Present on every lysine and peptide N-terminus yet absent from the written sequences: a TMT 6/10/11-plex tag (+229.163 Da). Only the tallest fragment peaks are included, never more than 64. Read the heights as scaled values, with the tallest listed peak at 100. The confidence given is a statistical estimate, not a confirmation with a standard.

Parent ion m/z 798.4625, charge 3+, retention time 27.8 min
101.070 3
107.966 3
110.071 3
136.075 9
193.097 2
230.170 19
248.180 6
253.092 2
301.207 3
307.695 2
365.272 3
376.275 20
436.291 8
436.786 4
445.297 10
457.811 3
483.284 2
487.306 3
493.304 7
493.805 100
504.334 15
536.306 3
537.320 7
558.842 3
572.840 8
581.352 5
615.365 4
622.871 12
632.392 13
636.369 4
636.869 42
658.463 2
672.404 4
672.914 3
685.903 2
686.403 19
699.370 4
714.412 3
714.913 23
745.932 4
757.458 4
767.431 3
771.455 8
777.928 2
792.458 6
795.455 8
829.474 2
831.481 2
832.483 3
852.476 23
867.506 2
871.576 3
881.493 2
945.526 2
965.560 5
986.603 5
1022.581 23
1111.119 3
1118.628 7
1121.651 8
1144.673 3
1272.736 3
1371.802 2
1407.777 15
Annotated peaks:
  376.275 y1
  504.334 y2
  632.392 y3
  795.455 y4
  852.476 y5
  965.560 y6
  483.284 y6²⁺
  1022.581 y7
  1121.651 y8
  1407.777 y11
  301.207 b1
  658.463 b2
  871.576 b4
  436.291 b4²⁺
  986.603 b5
  493.805 b5²⁺
  537.320 b6²⁺
  1144.673 b7
  572.840 b7²⁺
  1272.736 b8
  636.869 b8²⁺
  1371.802 b9
  686.403 b9²⁺
  714.913 b10²⁺
  771.455 b11²⁺
  881.493 b13²⁺
  945.526 b14²⁺
  487.306 y2-NH3
  615.365 y3-NH3
  792.458 prec-H2O³⁺
  101.070 imm(Q)
  136.075 imm(Y)
  230.170 intact tag
Top candidate: AKVNN(deam)SAQVGLGYQQK - almost certain, 99%
Modified residues: deamidation on N5 | Monoisotopic mass: 2392.3683 Da | Mass error: -1.1 ppm | Bond coverage: 14 of 15 | Protein match: Voltage-dependent anion-selective channel (D9IG67) | Residues: 234-249 | Precursor neutral mass: 2392.366 Da | Residues the ladder does not order: V3-N4

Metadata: Sample origin: Eriocheir sinensis. Recorded for this sample: material: androgenic gland. Digestion was done with trypsin. The mass spectrometer used was Q Exactive HF, with HCD as the fragmentation method.